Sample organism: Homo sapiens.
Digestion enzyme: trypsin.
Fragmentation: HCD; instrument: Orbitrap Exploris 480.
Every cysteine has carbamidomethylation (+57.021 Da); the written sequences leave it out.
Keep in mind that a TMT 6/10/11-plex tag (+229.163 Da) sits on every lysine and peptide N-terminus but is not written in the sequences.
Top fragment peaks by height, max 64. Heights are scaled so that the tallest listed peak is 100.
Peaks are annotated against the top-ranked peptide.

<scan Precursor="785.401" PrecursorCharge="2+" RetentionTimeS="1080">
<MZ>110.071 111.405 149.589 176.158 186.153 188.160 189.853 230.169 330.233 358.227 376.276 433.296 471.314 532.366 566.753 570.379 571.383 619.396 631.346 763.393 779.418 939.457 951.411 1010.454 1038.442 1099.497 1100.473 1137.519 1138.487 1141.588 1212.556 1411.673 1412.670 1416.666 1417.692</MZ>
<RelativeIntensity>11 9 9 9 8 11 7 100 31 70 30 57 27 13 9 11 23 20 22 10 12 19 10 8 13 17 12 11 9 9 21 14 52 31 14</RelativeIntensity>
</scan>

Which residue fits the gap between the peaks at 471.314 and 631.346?
They sit 160.032 apart, and that matches cysteine (C) with carbamidomethylation (residue mass 160.031).

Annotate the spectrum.
tag ion: 230.169
a1+: 330.233
b1+: 358.227
y1+: 376.276
y2+: 433.296
b2+: 471.314
y3+: 532.366
y4+: 619.396
b3+: 631.346
y5+: 779.418
y6+: 939.457
b5+: 951.411
b6+: 1038.442
y7+: 1099.497
b7+: 1137.519
y8+: 1212.556

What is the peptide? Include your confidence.
QLCCCSVGK
Chance of being right: 0.99

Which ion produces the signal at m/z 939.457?
The ion at m/z 939.457 is y6+, corresponding to the last 6 residues (CCSVGK), charge 1+.